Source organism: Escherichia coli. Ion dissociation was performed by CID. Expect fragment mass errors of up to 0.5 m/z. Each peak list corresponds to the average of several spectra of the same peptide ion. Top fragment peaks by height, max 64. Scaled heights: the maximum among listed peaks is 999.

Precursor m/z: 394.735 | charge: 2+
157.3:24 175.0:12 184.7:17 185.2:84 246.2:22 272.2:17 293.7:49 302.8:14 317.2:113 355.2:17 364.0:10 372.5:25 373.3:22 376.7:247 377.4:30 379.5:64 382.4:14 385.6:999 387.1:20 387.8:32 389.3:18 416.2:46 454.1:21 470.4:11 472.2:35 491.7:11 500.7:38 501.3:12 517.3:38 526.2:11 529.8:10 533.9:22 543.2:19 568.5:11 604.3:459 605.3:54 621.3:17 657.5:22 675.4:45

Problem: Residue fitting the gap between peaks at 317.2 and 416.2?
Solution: Here the gap is 99.0, a match for valine (V) with its residue mass of 99.1.

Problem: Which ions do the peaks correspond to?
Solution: y(2) +AR at 246.2, y(3) +A at 317.2, y(4) +V at 416.2, y(5) +T at 517.3, y(6) +S at 604.3, y(7) +A at 675.4, b(2) +IA at 185.2, b(5) +STV at 472.2, y(7)-H2O at 657.5, prec-H2O^2 at 385.6, y(6) isotope at 605.3

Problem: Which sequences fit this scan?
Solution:
1. IASTVAAR [high, 99%]

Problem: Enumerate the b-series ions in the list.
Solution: b2 and b5.

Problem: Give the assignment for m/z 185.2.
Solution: The ion at m/z 185.2 is b(2), corresponding to the first 2 residues (IA), charge 1+.

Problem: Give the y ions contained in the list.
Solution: y2, y3, y4, y5, y6 and y7.

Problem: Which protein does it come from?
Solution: Lipopolysaccharide glucosyltransferase WaaG (waaG, P25740), residues 23 to 30.